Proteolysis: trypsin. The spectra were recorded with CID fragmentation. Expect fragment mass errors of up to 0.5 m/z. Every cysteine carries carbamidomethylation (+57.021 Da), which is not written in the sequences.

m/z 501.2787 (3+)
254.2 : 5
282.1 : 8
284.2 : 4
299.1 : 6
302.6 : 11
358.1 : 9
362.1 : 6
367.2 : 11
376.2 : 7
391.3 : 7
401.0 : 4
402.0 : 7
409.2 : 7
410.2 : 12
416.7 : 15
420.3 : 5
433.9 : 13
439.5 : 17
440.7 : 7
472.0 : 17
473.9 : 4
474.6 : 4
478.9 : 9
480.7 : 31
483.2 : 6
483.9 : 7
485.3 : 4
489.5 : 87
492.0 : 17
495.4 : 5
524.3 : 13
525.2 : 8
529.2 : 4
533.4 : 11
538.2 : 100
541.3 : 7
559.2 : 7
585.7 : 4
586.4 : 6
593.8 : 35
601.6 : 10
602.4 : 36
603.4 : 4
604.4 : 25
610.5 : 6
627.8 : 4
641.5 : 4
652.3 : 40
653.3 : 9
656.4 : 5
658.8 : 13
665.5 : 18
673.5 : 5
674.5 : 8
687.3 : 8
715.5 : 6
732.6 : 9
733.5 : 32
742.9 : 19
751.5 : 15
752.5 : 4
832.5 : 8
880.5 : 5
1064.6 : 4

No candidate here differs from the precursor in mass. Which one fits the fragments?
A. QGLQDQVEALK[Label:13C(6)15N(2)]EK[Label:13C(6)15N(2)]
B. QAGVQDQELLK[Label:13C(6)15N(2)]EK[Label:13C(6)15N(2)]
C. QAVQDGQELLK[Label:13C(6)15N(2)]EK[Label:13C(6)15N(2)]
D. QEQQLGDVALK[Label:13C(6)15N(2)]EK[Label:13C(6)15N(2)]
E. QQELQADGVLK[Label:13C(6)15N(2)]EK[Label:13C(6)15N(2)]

Best fit: A
Compare the matched b and y ions: 16 for A, 7 for B, 10 for C, 9 for D and 6 for E.

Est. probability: 99%
Labelled peaks: 538.2 y9(2+), 652.3 b6-H2O, 602.4 y10(2+), 733.5 y6, 480.7 y8(2+), 604.4 y5, 665.5 b12-H2O(2+), 472.0 y8-H2O(2+), 416.7 y7(2+), 658.8 y11(2+), 524.3 b5-H2O, 410.2 b4-NH3, 367.2 y6(2+), 533.4 y4, 653.3 b6-H2O iso1, 687.3 y12(2+), 674.5 b12(2+), 832.5 y7, 282.1 b3-NH3, 409.2 b4-H2O, 299.1 b3, 586.4 y5-H2O, 880.5 b8-H2O, 420.3 y3, 1064.6 b10-H2O, 485.3 b9(2+), 284.2 y2